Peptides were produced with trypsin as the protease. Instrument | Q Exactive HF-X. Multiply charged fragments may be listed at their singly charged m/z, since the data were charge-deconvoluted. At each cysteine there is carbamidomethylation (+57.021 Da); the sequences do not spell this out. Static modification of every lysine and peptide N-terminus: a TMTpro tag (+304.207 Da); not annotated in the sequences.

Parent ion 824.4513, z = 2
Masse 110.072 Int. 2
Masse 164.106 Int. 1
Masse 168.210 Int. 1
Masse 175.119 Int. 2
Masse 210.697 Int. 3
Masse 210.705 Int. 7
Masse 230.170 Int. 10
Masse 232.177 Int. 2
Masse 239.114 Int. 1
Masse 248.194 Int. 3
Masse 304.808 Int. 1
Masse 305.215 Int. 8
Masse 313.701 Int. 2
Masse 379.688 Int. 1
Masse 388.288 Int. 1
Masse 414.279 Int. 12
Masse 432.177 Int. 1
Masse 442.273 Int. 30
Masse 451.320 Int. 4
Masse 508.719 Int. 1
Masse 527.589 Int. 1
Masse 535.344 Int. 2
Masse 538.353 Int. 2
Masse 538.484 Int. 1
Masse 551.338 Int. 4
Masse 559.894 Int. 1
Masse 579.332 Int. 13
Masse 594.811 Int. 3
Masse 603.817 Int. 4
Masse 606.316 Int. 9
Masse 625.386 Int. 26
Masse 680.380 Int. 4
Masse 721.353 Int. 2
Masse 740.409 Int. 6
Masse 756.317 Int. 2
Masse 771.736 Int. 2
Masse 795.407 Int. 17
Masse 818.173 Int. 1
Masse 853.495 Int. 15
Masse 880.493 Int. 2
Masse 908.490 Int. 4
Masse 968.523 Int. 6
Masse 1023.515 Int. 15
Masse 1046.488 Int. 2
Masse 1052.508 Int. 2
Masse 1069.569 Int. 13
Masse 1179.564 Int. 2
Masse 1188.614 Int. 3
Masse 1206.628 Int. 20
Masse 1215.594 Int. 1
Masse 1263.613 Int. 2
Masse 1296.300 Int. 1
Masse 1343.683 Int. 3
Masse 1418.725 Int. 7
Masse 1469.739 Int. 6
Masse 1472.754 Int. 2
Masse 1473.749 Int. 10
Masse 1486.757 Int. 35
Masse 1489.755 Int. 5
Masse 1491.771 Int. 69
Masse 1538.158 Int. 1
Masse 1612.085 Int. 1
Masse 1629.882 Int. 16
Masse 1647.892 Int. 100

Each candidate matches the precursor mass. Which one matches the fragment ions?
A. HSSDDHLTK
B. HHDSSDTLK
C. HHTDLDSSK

The answer is C.

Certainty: secure, 99%
Annotated peaks: y1 +K (451.320); y2 +S (538.353); y3 +S (625.386); y4 +D (740.409); y5 +L (853.495); y6 +D (968.523); y7 +T (1069.569); y8 +H (1206.628); y8²⁺ (603.817); b1 +H (442.273); b2 +H (579.332); b3 +T (680.380); b4 +D (795.407); b5 +L (908.490); b6 +D (1023.515); y8-H2O (1188.614); y8-H2O²⁺ (594.811); b8-H2O (1179.564); a1 (414.279); a2 (551.338); a5 (880.493); parent (1647.892); imm H (110.072); intact tag (305.215)